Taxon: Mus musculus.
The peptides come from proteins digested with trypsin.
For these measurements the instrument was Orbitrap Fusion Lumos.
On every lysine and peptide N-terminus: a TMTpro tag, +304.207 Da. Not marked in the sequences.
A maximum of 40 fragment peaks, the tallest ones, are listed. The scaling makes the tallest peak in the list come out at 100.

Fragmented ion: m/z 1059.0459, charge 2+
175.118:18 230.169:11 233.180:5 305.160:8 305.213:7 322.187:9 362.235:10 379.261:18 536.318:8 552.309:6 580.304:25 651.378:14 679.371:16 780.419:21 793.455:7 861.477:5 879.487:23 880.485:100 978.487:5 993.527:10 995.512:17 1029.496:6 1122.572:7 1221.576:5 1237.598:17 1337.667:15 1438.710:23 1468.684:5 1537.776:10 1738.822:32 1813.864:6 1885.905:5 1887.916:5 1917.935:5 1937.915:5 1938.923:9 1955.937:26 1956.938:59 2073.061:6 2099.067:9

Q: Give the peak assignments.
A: 175.118 y1 +R, 322.187 y2 +F, 536.318 y4 +TI, 793.455 y7 +GSI, 880.485 y8 +S, 995.512 y9 +D, 1337.667 y12 +VNE, 1438.710 y13 +T, 1537.776 y14 +V, 362.235 b1 +G, 580.304 b2 +W(+31.99), 679.371 b3 +V, 780.419 b4 +T, 879.487 b5 +V, 993.527 b6 +N, 1122.572 b7 +E, 1237.598 b8 +D, 1468.684 b11 +SGS, 305.160 y2-NH3, 978.487 y9-NH3, 1221.576 y11-NH3, 1738.822 y15-NH3, 861.477 b5-H2O, 552.309 a2, 651.378 a3, 305.213 intact tag

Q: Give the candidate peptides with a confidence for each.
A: GW(+31.99)VTVNEDSGSITIFR
Chance of being right: 0.90
Lower-ranked matches: none

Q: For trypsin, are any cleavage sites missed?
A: None were missed.

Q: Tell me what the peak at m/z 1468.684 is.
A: What appears at m/z 1468.684 is b11, namely the first 11 residues (GWVTVNEDSGS), charge 1+.

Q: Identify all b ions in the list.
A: b1, b2, b3, b4, b5, b6, b7, b8 and b11.